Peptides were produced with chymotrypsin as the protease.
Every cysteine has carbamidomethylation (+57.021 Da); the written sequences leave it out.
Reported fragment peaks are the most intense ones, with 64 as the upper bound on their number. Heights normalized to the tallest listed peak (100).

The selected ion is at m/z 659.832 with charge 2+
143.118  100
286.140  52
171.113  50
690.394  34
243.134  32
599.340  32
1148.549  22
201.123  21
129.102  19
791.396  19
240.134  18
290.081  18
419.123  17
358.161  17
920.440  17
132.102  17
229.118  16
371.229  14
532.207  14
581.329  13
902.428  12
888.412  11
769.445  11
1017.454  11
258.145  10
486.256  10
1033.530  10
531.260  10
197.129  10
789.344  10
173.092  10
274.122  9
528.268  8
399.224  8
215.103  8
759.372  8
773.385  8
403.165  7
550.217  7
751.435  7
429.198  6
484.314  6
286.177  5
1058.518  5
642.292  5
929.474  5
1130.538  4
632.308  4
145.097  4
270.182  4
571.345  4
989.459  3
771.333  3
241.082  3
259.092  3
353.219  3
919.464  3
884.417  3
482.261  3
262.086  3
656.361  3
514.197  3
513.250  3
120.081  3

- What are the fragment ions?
  132.10: y(1) +L; 550.22: y(4) +CEE; 791.40: y(6) +KI; 920.44: y(7) +E; 1033.53: y(8) +L; 1148.55: y(9) +D; 171.11: b(2) +AV; 286.14: b(3) +D; 399.22: b(4) +L; 528.27: b(5) +E; 656.36: b(6) +K; 769.45: b(7) +I; 929.47: b(8) +C; 1058.52: b(9) +E; 243.13: y(2)-H2O; 532.21: y(4)-H2O; 773.39: y(6)-H2O; 902.43: y(7)-H2O; 1130.54: y(9)-H2O; 751.44: b(7)-H2O; 143.12: a(2); 258.15: a(3); 371.23: a(4); 201.12: int(DL-CO); 215.10: int(VD); 229.12: int(DL); 241.08: int(EE-H2O); 259.09: int(EE); 262.09: int(CE-CO); 274.12: int(IC); 290.08: int(CE); 358.16: int(DLE); 403.17: int(ICE); 419.12: int(CEE); 484.31: int(LEKI); 486.26: int(DLEK); 531.26: int(EKIC)

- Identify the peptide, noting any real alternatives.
  1) AVDLEKICEEL 99%

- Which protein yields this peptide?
  Sphingosine-1-phosphate lyase (spl-1, Q9Y194), residues 495 to 505.

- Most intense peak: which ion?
  The ion a(2) accounts for m/z 143.118: the first 2 residues (AV), charge 1+, minus CO.

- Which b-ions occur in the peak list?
  b2, b3, b4, b5, b6, b7, b8 and b9.